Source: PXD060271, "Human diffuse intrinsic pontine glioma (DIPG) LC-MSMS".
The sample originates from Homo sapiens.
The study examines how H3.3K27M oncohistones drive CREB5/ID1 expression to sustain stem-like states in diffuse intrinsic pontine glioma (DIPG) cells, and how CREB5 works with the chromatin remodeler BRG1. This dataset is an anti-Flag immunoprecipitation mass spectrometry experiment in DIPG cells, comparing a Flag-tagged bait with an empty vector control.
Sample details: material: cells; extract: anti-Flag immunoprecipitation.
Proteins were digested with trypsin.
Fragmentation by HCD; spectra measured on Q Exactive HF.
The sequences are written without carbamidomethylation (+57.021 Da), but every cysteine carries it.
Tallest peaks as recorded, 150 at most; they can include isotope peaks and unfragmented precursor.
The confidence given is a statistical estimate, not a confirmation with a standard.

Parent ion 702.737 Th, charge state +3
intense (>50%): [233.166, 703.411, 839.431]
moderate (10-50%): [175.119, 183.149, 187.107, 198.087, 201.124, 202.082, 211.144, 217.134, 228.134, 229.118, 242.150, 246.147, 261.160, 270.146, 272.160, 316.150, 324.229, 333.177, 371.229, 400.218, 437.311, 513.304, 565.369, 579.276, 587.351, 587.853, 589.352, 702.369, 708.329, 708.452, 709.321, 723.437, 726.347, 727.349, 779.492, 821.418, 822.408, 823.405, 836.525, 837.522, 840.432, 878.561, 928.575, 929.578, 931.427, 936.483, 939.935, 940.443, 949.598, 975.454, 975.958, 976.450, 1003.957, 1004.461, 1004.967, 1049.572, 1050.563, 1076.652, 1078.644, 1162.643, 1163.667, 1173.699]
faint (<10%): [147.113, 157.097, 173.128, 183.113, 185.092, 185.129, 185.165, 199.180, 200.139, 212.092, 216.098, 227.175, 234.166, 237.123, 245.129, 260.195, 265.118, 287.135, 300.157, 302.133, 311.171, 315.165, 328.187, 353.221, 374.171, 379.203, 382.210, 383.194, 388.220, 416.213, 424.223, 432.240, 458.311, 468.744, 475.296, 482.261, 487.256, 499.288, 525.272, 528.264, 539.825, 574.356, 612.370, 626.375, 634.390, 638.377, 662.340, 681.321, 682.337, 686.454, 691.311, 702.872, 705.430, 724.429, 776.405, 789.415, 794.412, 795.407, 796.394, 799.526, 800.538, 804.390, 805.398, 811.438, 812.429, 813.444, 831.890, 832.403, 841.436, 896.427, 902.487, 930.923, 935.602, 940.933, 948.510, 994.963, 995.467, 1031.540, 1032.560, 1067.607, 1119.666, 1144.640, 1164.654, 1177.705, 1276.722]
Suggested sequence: LFYTSNIPIILQSALVSNL
Probability: 99%
Runners-up: -
Mods: none | Chemical formula: C99H160N22O28 | Monoisotopic mass: 2105.1772 Da | Explained intensity: 33% | Cleavages seen: 11 of 18 | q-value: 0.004 | Precursor neutral mass: 2105.189 Da | Peptide ends: one end was not made by the enzyme | Stretches of unproven order: L1-F2, S5-N6, L11-L15, N18-L19
Peaks accounted for: 839.431 [b_7], 233.166 [a_2], 229.118 [y_2-17], 261.160 [b_2], 840.432 [b_7 iso1], 1049.572 [b_9], 822.408 [b_7-17], 726.347 [b_6], 272.160 [int(SAL)], 246.147 [y_2], 333.177 [y_3], 821.418 [b_7-18], 1162.643 [b_10], 823.405 [b_7-17 iso1], 709.321 [b_6-17], 708.329 [b_6-18], 324.229 [int(IPI)], 565.369 [int(PIILQ)], 371.229 [int(SALV)], 400.218 [int(LQSA)], 727.349 [b_6 iso1], 316.150 [y_3-17], 936.483 [b_8], 437.311 [int(IPII)], 228.134 [y_2-18], 1144.640 [b_10-18], 432.240 [y_4], 416.213 [int(TSNI)], 315.165 [y_3-18], 811.438 [a_7], 813.444 [y_8-18], 841.436 [b_7 iso2], 424.223 [b_3], 287.135 [int(QSA)], 525.272 [b_4]